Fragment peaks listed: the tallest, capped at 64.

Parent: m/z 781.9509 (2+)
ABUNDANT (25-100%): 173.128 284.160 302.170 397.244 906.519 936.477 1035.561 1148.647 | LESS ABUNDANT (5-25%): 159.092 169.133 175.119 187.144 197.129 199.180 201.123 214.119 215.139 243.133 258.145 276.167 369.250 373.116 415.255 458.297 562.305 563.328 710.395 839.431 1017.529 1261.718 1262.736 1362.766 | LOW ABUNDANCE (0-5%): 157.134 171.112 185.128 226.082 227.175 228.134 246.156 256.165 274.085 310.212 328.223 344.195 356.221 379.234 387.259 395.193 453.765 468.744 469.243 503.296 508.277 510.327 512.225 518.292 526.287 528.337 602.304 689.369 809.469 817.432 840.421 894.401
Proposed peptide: SLTLIEPVFFAVAR 0.99
PTMs: none
Chemical formula: C75H119N17O19
Theoretical neutral mass: 1561.8868 Da
Backbone bonds with an ion: 10 of 13
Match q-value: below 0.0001
Protein: Hydrolase, alpha/beta fold family (SPO3157, Q5LNP6)
Organism: Ruegeria pomeroyi
Residues whose order the peaks leave open: S1-L2, F10-V12
Peaks accounted for: int(PV-CO) = 169.133 | int(AV) = 171.112 | a2+ = 173.128 | y1+ = 175.119 | int(LT-CO) = 187.144 | int(PV) = 197.129 | int(LI-CO) = 199.180 | b2+ = 201.123 | int(LT) = 215.139 | int(LI) = 227.175 | int(IE) = 243.133 | y2+ = 246.156 | b3-H2O+ = 284.160 | b3+ = 302.170 | int(LTL-H2O) = 310.212 | int(LTL) = 328.223 | int(PVF) = 344.195 | a4+ = 387.259 | b4-H2O+ = 397.244 | b4+ = 415.255 | y8++ = 453.765 | b5-H2O+ = 510.327 | y9++ = 518.292 | b5+ = 528.337 | int(PVFFA) = 562.305 | y5+ = 563.328 | y6+ = 710.395 | y7+ = 809.469 | y8+ = 906.519 | y9+ = 1035.561 | y10+ = 1148.647 | y11+ = 1261.718 | y12+ = 1362.766

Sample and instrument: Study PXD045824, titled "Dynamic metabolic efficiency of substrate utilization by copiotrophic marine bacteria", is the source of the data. Species listed for the study: Alteromonas macleodii and Ruegeria pomeroyi DSS-3. Conditions of this sample: strain: DSS-3; material: cells; medium: glucose + acetate. Protease: trypsin. The instrument used was Orbitrap Fusion.